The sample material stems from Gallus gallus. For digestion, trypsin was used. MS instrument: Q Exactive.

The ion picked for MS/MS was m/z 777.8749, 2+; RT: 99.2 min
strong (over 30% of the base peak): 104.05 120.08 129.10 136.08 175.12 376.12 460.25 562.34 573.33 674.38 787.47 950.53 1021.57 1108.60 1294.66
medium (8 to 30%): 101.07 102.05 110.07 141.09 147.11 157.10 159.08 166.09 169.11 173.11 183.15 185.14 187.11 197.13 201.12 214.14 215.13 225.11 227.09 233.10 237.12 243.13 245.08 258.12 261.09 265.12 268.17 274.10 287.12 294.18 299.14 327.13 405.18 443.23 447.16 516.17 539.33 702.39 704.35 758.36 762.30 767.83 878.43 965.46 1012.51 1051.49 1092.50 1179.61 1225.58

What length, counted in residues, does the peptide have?
The peptide is 14 residues long.

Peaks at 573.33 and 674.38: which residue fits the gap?
With a residue mass of 101.05, threonine (T) matches the gap of 101.05.

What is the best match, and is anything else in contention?
MEDASAYLTLPSTR - almost certain, 99%

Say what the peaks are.
immonium M (104.05) | immonium Y (136.08) | y1 (175.12) | a2 (233.10) | ED internal (245.08) | b2 (261.09) | DAS internal (274.10) | b3 (376.12) | y4-17 (443.23) | b4 (447.16) | y4 (460.25) | b5-18 (516.17) | y5 (573.33) | y6 (674.38) | y7 (787.47) | y8 (950.53) | y9 (1021.57) | y10 (1108.60) | y12 (1294.66)

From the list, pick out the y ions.
y1, y4, y5, y6, y7, y8, y9, y10 and y12.

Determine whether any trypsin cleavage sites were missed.
No missed sites.

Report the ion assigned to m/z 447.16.
m/z 447.16 represents b4, namely the first 4 residues (MEDA), charge 1+.

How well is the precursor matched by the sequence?
By calculation the m/z is 777.8771, which means an error of -2.8 ppm.